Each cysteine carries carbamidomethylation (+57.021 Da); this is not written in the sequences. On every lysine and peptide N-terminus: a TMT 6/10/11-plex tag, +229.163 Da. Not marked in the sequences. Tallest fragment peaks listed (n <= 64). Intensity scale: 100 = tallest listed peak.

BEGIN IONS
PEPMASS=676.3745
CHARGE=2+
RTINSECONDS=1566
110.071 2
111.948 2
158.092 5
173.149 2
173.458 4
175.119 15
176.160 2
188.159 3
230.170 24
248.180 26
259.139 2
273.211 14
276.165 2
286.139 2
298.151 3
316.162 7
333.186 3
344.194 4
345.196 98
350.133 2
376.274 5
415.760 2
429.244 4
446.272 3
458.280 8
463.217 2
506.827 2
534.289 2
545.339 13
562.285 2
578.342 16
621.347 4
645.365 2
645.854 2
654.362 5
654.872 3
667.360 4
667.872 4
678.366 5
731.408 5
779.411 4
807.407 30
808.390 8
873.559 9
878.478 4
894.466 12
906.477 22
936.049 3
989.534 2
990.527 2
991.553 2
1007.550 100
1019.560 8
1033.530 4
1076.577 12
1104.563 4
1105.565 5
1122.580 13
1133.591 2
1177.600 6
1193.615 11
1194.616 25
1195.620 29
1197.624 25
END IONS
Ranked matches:
1) N(+0.98)LYGEVIGTR (prob. 99%)
PTMs: deamidation on N1
Calculated mass: 1350.7346 Da
Precursor error: -0.1 ppm
Share of listed intensity explained: 61%
Annotation:
* 158.092 = y1-17
* 175.119 = y1
* 230.170 = cleaved tag
* 259.139 = y2-17
* 276.165 = y2
* 286.139 = int GEV
* 316.162 = y3-17
* 333.186 = y3
* 345.196 = b1
* 350.133 = int YGE
* 429.244 = y4-17
* 446.272 = y4
* 458.280 = b2
* 463.217 = int LYGE
* 545.339 = y5
* 621.347 = b3
* 678.366 = b4
* 731.408 = y7
* 779.411 = a5
* 807.407 = b5
* 878.478 = a6
* 894.466 = y8
* 906.477 = b6
* 989.534 = y9-18
* 990.527 = y9-17
* 1007.550 = y9
* 1019.560 = b7
* 1076.577 = b8

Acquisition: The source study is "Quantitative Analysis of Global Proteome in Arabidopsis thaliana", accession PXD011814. Source species: Arabidopsis thaliana. Sample details: material: seedling. Proteolytic enzyme: trypsin. Mass spectrometer: Q Exactive. Fragmentation method: HCD.